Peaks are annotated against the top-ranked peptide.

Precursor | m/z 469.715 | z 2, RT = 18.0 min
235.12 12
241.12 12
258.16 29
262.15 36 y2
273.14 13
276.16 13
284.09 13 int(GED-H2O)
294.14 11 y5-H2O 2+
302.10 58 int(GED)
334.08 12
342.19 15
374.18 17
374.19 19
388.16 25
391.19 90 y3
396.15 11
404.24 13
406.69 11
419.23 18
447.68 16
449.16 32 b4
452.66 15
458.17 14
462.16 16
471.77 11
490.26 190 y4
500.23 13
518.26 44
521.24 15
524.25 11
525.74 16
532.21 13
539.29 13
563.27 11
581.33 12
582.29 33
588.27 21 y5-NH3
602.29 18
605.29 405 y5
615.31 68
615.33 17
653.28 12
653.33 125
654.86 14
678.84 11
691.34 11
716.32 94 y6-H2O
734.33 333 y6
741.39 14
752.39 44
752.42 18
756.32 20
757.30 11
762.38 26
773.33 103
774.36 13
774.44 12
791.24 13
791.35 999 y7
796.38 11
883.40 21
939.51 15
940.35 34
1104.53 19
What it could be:
* FGEDVESR, probability 99%
Modifications: none | Formula: C39H59N11O16 | Share of listed intensity explained: 67% | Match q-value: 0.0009 | Order taken from the database: S7-R8

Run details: In terms of species, the sample is from Adineta vaga. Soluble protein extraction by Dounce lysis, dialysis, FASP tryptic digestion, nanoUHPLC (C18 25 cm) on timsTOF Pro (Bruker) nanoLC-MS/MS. Experimental condition: material: whole animal soluble protein extract. Proteins were subjected to digestion with trypsin. For these measurements the instrument was timsTOF Pro.